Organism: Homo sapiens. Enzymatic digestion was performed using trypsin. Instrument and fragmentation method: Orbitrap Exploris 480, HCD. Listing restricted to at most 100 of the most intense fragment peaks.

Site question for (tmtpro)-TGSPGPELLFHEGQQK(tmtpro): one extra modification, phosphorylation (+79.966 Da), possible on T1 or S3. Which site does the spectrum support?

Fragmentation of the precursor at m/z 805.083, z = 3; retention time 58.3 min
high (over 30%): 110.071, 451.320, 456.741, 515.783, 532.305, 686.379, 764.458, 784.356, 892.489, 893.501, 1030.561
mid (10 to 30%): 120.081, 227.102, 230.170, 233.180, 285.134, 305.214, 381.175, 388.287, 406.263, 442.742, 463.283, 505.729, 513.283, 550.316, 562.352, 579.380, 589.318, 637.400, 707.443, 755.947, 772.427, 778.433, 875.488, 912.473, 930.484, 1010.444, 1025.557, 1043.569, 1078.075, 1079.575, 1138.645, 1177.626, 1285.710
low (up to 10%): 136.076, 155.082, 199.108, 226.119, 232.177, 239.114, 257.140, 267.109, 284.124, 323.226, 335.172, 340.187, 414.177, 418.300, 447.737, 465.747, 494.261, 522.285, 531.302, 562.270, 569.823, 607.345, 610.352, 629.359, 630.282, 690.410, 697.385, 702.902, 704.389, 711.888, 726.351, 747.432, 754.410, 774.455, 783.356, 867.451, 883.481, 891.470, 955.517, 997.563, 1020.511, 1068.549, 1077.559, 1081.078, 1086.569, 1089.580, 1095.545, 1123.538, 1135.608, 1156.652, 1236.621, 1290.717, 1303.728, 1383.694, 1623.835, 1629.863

S3, not T1, is consistent with b1 at 406.263 and b2 at 463.283. Answer: S3 ((tmtpro)-TGS(ph)PGPELLFHEGQQK(tmtpro)).

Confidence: firm, 99%
Interpreted peaks:
532.305	b3-H3PO4
110.071	imm H
764.458	y4
451.320	y1
893.501	y5
1030.561	y6
515.783	y6++
686.379	b5-H3PO4
784.356	b5
892.489	y13++
1177.626	y7
912.473	b7-H3PO4
305.214	cleaved tag
579.380	y2
1285.710	b10-H3PO4
1138.645	b9-H3PO4
772.427	p-H3PO4+++
1025.557	b8-H3PO4
589.318	y7++
227.102	internal PE
120.081	imm F
406.263	b1
463.283	b2
1010.444	b7
285.134	internal FH
562.352	y2-NH3
381.175	internal PGPE
707.443	y3
875.488	y5-H2O
267.109	internal HE
747.432	y4-NH3
1290.717	y8
607.345	internal PGPELL
155.082	internal PG
494.261	internal PGPEL
414.177	internal FHE
1236.621	b9
629.359	b4-H3PO4
1383.694	b10
340.187	internal PEL
199.108	internal PE-CO
690.410	y3-NH3
1123.538	b8
711.888	b11-H3PO4++
630.282	b3
239.114	internal HE-CO
1095.545	a8
883.481	y13-H2O++
257.140	internal FH-CO
284.124	internal GPE
955.517	y15-H3PO4++